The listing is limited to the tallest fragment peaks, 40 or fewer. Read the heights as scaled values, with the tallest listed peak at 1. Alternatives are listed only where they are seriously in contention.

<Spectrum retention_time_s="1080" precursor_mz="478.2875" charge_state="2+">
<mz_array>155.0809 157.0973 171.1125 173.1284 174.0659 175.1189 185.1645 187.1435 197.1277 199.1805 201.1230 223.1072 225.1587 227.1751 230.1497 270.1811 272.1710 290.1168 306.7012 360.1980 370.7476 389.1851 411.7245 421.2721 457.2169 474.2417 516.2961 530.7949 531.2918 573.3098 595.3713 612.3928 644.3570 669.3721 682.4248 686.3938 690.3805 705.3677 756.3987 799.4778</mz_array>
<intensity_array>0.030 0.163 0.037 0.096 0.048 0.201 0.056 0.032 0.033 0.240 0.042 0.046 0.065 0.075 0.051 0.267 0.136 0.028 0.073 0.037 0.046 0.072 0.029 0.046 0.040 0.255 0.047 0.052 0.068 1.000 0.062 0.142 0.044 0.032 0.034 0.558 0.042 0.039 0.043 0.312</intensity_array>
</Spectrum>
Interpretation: GVLIVNNAR
Probability: 99%
Close rivals: nothing close
Mods: none; Formula: C41H74N14O12; Precursor mass error: -0.6 ppm; Backbone bonds with an ion: 6 of 8; Residues whose order the peaks leave open: G1-V2, N7-A8
Interpreted peaks: 157.0973 [b2], 175.1189 [y1], 199.1805 [int(LI-CO)], 227.1751 [int(LI)], 270.1811 [b3], 360.1980 [y3], 457.2169 [y4-NH3], 474.2417 [y4], 573.3098 [y5], 669.3721 [y6-NH3], 686.3938 [y6], 799.4778 [y7]

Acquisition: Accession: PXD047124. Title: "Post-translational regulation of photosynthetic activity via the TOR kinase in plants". This sample is of Nicotiana benthamiana origin. Sample conditions: material: leaf. Protein cleavage by trypsin. Fragmentation by HCD; spectra measured on Q Exactive.